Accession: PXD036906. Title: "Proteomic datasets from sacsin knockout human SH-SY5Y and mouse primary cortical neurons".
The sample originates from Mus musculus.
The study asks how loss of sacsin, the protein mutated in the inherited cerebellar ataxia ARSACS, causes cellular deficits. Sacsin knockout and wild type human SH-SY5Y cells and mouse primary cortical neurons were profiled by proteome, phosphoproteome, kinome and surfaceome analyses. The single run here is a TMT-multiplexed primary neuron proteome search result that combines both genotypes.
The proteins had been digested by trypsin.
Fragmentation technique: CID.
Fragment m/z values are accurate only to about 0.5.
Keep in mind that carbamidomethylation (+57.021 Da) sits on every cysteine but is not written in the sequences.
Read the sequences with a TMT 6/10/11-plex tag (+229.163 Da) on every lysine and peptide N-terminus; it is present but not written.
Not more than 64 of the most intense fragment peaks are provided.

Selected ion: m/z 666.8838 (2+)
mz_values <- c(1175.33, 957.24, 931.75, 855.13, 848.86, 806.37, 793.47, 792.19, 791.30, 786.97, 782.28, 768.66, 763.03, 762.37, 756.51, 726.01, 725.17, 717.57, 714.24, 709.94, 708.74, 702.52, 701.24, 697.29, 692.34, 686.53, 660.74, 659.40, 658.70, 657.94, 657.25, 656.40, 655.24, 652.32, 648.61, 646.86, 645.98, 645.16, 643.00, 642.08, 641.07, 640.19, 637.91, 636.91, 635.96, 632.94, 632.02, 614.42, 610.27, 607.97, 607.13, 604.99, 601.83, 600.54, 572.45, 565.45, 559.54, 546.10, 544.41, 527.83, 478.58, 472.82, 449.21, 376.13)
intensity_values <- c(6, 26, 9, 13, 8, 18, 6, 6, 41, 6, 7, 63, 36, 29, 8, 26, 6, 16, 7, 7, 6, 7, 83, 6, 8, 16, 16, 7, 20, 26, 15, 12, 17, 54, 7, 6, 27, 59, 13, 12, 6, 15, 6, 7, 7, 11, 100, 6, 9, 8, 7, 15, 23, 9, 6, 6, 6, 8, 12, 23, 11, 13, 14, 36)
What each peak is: y1 +K 376.13 | y4 +PLD 701.24 | b4 632.02 | b7 +PLD 957.24 | precursor-H2O²⁺ 657.94 | b4 M+1 632.94
Likeliest peptide: GVMDPLDK, probability 0.70
Neutral mass: 1331.753 Da